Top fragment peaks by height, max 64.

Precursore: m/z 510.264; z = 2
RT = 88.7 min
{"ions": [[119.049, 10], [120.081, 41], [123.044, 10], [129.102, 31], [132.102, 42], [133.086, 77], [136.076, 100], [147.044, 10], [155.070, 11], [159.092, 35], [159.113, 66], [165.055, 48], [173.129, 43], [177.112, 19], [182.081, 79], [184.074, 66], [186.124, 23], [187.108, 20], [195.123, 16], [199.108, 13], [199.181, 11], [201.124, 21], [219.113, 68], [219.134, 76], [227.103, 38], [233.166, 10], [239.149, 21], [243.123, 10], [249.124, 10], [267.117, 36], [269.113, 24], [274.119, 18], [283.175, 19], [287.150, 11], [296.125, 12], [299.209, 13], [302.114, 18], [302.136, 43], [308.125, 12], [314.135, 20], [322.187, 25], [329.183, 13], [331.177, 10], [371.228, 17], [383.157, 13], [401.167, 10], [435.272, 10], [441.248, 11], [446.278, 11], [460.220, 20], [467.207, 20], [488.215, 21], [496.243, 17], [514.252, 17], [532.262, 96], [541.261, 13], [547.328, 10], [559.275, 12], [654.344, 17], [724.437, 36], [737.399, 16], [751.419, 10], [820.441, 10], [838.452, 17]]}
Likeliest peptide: GKIFTFGSY [0.99]
Mods: none
Elemental formula: C50H70N10O13
Backbone bonds with an ion: 6 of 8
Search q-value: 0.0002
Assignments:
imm. F: 120.081
imm. Y: 136.076
y1: 182.081
b2: 186.124
y2: 269.113
b3: 299.209
y3-H2O: 308.125
b4: 446.278
b5: 547.328
b7: 751.419
b8-H2O: 820.441
b8: 838.452

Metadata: The biological source of the sample is Homo sapiens. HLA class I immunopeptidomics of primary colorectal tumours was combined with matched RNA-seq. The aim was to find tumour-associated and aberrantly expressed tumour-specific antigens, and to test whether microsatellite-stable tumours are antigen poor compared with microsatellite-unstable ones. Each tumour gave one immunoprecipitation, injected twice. Recorded for this sample: material: primary tumor tissue (colon); clinical group: colorectal adenocarcinoma; extract: HLA class I peptides (W6/32 immunoprecipitation). The peptides were measured without protease digestion. Instrument of acquisition: Orbitrap Ascend.